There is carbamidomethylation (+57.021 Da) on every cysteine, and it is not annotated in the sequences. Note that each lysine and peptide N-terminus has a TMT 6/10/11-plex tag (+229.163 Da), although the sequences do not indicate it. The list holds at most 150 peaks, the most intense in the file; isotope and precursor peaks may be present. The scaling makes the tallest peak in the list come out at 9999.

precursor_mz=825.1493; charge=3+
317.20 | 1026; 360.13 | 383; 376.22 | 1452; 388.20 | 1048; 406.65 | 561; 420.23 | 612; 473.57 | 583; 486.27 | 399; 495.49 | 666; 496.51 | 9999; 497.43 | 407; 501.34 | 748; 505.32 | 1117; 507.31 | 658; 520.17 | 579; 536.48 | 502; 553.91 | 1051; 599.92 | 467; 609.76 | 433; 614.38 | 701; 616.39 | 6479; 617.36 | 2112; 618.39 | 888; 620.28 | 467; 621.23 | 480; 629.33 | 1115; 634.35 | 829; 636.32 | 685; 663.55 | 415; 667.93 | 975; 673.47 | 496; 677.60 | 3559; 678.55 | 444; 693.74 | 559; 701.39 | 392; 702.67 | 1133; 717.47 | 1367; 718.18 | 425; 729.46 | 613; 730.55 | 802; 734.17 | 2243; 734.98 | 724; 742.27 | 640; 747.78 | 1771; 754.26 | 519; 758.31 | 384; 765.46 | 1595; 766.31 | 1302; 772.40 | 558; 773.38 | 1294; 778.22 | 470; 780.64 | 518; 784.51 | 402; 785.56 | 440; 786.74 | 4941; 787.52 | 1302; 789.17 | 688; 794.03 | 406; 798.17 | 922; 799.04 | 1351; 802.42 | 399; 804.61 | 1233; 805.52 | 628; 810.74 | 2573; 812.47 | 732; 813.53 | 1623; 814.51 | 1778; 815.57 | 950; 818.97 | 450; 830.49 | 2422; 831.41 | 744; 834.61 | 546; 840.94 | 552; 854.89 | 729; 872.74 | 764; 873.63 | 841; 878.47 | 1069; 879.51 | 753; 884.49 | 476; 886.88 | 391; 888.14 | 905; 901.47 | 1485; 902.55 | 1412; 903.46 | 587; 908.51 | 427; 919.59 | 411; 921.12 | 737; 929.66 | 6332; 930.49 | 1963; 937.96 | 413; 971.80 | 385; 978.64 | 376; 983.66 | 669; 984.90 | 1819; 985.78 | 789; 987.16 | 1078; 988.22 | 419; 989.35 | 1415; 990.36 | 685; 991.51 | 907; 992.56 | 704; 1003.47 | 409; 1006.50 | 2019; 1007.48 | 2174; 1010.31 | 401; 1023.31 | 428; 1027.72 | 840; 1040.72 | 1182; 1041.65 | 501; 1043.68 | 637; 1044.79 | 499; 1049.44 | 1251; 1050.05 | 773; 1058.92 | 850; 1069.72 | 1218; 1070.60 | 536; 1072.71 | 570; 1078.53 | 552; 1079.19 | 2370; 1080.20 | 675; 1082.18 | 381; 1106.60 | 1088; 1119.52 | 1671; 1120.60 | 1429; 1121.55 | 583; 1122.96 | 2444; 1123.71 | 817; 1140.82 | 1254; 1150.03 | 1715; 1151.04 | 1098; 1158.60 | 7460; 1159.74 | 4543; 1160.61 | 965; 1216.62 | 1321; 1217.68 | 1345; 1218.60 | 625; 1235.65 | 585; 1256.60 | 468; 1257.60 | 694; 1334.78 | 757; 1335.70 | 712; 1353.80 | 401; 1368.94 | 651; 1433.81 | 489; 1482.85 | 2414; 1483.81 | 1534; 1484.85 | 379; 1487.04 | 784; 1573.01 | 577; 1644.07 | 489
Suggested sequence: SAIDLTPIVVEDKEEK 0.99
Modifications: only the fixed ones
Mass error: -1.4 ppm
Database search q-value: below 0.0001
Protein match: Chromodomain-helicase-DNA-binding protein 4 (CHD4, Q14839)
Protein's organism: Homo sapiens
Residues the ladder does not order: P7-I8
What each peak is: b1 (317.20), y1 (376.22), b2 (388.20), y4^2+ (496.51), b3 (501.34), y2 (505.32), y5^2+ (553.91), b4 (616.39), b4 isotope (617.36), y3 (634.35), y7^2+ (667.93), y8^2+ (717.47), b5 (729.46), b6-H2O (812.47), b6 (830.49), b6 isotope (831.41), y12^2+ (929.66), y13^2+ (987.16), y4 (991.51), y4 isotope (992.56), b8 or b15-H2O^2+ (1040.72), y14^2+ (1043.68), y15^2+ (1079.19), y5 (1106.60), y6-H2O (1217.68), y6-H2O isotope (1218.60), y6 (1235.65), y7 (1334.78), y7 isotope (1335.70), y8 (1433.81), b12 (1482.85), b12 isotope (1483.81), y10 (1644.07)

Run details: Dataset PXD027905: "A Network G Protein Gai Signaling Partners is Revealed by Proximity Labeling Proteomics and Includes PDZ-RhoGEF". Source organism: Homo sapiens. The proteins had been digested by trypsin. Instrument = Orbitrap Fusion; fragmentation = CID. Fragment tolerance: 0.5 m/z.